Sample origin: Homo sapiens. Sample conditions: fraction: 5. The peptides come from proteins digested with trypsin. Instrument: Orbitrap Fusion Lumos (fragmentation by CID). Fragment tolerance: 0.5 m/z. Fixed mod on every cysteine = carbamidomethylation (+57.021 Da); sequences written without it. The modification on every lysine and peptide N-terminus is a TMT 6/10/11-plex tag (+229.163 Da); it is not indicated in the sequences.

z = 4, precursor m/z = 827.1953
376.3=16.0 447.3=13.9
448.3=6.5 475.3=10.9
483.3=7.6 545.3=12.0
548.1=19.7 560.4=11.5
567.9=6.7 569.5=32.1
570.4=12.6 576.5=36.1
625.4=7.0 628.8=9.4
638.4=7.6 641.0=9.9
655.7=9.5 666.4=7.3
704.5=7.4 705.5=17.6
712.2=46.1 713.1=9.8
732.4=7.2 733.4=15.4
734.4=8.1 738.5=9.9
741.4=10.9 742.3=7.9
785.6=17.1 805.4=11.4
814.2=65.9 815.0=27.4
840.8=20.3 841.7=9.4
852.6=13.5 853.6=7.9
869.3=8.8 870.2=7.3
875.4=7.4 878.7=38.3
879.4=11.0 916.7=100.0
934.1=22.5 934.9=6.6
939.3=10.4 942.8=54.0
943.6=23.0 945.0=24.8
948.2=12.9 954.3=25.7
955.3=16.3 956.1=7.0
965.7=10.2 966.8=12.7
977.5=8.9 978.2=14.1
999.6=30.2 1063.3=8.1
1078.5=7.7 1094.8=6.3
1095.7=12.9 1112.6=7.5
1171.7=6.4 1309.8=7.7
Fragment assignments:
376.3  y1 +K
447.3  y2 +A
560.4  y3 +L
576.5  y9++
641.0  y10++ +E
705.5  y11++ +E
785.6  y12++ +C
814.2  y13++ +G
878.7  y14++ +E
942.8  y15++ +Q
628.8  y15+++
1063.3  y17++ +QI
569.5  b3 +LLL
666.4  b4 +P
852.6  b5 +W
965.7  b6 +L
1094.8  b7 +E
1309.8  b9 +SQ
712.2  b10++ +I
840.8  b12++ +QE
869.3  b13++ +G
638.4  a4
570.4  b3 isotope
853.6  b5 isotope
Sequence: LLLPWLESQIQEGCEEPATHNALAK (prob. 0.99)
Modified residues: only the fixed ones; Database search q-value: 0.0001; Source protein: Clathrin heavy chain 2 (CLTCL1, P53675); Residues: 857-881; Organism: Homo sapiens; Observed mass: 3304.752 Da; Residues the ladder does not order: L1-L3, P17-A22